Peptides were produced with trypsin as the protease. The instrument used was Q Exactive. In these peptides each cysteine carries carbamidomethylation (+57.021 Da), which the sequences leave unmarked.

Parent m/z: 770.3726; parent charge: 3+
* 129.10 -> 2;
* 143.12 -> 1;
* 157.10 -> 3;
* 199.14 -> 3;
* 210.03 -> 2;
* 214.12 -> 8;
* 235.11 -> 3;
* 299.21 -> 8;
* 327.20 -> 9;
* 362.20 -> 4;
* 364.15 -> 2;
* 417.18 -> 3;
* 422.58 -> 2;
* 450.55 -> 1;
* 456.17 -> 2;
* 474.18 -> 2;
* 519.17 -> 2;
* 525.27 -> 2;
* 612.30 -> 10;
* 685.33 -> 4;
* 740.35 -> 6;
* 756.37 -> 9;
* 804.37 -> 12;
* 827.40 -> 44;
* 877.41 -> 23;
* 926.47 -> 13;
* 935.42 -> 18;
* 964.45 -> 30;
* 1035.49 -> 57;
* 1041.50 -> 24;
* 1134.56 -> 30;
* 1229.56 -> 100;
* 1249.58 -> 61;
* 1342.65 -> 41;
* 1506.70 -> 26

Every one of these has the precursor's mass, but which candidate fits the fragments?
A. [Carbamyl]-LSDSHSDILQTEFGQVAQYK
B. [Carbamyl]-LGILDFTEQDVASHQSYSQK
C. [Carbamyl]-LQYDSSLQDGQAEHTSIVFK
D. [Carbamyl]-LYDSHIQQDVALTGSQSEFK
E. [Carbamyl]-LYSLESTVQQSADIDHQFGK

Chosen: B ([Carbamyl]-LGILDFTEQDVASHQSYSQK). Matched b and y fragment ions: 1 for A, 15 for B, 1 for C, 1 for D and 1 for E.

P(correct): 85%
Fragment assignments:
362.20,y3 +SQK
525.27,y4 +Y
612.30,y5 +S
740.35,y6 +Q
877.41,y7 +H
964.45,y8 +S
1035.49,y9 +A
1134.56,y10 +V
1249.58,y11 +D
1506.70,y13 +EQ
804.37,y14++ +T
935.42,y16++ +DF
157.10,b1 +[Carbamyl]-L
214.12,b2 +G
327.20,b3 +I
129.10,a1
299.21,a3
364.15,int(DFT)
474.18,int(TEQD)